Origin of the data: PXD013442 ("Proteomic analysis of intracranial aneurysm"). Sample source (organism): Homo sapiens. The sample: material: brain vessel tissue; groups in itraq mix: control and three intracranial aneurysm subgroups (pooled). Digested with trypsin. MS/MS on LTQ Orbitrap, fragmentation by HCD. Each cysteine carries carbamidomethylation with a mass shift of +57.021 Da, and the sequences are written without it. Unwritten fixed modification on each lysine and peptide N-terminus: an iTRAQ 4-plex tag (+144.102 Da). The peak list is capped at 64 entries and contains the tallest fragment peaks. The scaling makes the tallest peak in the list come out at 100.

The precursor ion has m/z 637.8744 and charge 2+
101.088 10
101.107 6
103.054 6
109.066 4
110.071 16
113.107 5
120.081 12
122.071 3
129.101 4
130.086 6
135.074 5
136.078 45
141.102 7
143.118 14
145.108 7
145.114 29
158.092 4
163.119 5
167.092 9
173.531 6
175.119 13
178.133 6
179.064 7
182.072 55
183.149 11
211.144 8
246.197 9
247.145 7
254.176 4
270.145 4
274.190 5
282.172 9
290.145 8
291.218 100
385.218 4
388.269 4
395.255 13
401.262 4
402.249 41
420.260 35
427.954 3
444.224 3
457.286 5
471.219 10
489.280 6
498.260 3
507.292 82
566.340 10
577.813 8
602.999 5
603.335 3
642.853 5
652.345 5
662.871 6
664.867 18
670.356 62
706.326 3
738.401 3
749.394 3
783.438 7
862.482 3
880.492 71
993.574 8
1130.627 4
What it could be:
* HLPIYSEK 99%
Modified residues: only the fixed ones | From protein: Myosin-11 (MYH11, P35749)
Ions assigned: 110.071: imm(H), 136.078: imm(Y), 183.149: internal LP-CO, 211.144: internal LP, 254.176: a(1)+, 274.190: y(1)-NH3+, 282.172: b(1)+, 291.218: y(1)+, 395.255: b(2)+, 402.249: y(2)-H2O+, 420.260: y(2)+, 489.280: y(3)-H2O+, 507.292: y(3)+, 652.345: y(4)-H2O+, 670.356: y(4)+, 783.438: y(5)+, 862.482: y(6)-H2O+, 880.492: y(6)+, 993.574: y(7)+